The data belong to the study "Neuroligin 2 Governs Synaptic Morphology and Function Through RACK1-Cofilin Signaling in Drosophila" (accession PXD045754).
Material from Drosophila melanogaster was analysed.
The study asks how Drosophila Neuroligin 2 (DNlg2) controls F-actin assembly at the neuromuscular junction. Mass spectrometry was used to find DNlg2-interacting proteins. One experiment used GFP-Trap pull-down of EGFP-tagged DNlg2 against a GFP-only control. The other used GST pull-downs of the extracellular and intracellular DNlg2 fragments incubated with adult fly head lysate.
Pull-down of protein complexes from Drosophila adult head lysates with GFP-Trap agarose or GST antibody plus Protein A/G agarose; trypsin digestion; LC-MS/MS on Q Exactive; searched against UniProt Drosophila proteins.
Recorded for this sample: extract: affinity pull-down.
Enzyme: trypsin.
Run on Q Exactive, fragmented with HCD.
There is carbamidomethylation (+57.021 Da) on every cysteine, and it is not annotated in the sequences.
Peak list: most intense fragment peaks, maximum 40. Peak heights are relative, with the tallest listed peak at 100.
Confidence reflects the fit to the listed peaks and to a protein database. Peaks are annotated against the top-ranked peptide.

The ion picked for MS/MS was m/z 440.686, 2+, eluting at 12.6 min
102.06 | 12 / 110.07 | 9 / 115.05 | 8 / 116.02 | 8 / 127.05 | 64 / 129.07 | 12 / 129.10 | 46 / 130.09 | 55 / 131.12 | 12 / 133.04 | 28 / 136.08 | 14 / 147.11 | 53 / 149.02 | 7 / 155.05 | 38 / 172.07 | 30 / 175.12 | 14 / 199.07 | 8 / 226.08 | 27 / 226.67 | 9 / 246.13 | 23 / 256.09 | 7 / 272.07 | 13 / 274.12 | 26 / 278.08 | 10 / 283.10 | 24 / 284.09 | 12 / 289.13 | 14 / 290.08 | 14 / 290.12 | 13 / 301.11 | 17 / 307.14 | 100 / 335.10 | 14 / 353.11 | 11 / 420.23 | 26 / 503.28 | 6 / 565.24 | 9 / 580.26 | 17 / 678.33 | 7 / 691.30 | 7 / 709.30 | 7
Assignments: y2 (307.14), y1-NH3 (130.09), y1 (147.11), y1-H2O (129.10), b2-NH3 (155.05), b2 (172.07), Imm-C(cam) (133.04), y3 (420.23), int CL (274.12), b3-H2O (283.10), int CL-CO (246.13), b3 (301.11), y4 (580.26), y2-H2O (289.13), int EC (290.08), y2-NH3 (290.12), int EC-H2O (272.07), b3-NH3 (284.09), Imm-E (102.06), y5-H2O (691.30), y5 (709.30)
Proposed peptides: {"GNECLCK": "near certain"}
Modified residues: only the fixed ones | Formula: C33H57N11O13S2 | Theoretical neutral mass: 879.3579 Da | Matched intensity: 69% | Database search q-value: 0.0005 | Protein match: Terribly reduced optic lobes, isoform BD (trol, A0ACD4DAU3) | Location: 2367-2373 | Order not fixed by the main ion series: G1-N2